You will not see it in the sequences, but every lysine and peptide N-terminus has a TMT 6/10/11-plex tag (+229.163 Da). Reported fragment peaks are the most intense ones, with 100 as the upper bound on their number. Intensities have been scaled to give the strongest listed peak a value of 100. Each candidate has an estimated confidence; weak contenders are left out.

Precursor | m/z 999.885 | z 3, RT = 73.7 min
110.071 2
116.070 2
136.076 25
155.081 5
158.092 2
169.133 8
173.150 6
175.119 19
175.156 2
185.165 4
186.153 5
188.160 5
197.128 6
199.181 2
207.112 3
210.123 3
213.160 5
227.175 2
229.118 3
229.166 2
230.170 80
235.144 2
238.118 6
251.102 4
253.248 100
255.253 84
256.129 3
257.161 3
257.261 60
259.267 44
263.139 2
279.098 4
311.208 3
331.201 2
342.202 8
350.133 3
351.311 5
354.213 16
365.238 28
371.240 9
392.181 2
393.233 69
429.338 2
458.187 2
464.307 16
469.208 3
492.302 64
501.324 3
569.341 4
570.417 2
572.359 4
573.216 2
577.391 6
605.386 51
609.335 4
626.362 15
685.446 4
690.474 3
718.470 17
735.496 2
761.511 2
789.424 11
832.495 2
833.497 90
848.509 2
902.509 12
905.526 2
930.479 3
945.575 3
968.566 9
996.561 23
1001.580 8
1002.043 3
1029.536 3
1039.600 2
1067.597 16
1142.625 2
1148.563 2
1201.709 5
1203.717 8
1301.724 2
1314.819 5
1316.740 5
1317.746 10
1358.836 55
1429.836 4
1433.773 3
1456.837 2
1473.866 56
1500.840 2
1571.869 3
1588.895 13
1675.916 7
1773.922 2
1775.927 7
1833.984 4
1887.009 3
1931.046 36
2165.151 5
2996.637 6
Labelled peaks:
833.497	b5+
230.170	tag ion
393.233	b1+
492.302	b2+
1473.866	y11+
1358.836	y10+
605.386	b3+
1931.046	y16+
365.238	a1+
136.076	imm(Y)
996.561	b6+
175.119	y1+
718.470	b4+
354.213	y3-NH3+
1067.597	b7+
464.307	a2+
626.362	y6+
1588.895	y12+
902.509	y8+
789.424	y7+
968.566	a6+
371.240	y3+
342.202	int. LLD
169.133	int. PV-CO
1001.580	y9+
1675.916	y13+
197.128	int. PV
577.391	a3+
238.118	int. PGT-H2O
213.160	int. VL
2165.151	y18+
155.081	int. PG
251.102	int. DY-CO
569.341	y5+
609.335	y6-NH3+
685.446	int. DKVL
185.165	int. VL-CO
1833.984	y15+
572.359	int. DKV
279.098	int. DY
257.161	y2-NH3+
256.129	int. PGT
350.133	int. DYA
1571.869	y12-NH3+
690.474	a4+
229.118	int. LD
158.092	y1-NH3+
458.187	int. PGTSN[+0.9840]
199.181	int. LL-CO
227.175	int. LL
570.417	int. KVL
392.181	int. LDY
1456.837	y11-NH3+
1039.600	a7+
573.216	int. PGTSN[+0.9840]D
Sequence: YVLLDYAPGTSN[+0.9840]DKVLYGPTPVR [99%]
Modifications: deamidation on N12
Elemental formula: C133[13C]8H219N29[15N]2O40
Calculated mass: 2996.6265 Da
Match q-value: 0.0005
Observed mass: 2996.633 Da

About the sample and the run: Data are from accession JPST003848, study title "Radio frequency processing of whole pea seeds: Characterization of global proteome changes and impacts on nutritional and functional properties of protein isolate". Species sampled: Lathyrus oleraceus subsp. oleraceus. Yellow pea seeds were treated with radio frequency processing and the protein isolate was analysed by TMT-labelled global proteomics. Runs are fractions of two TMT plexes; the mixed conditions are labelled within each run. Sample conditions: material: seed protein isolate. Protein cleavage by trypsin. Data acquired on Q Exactive.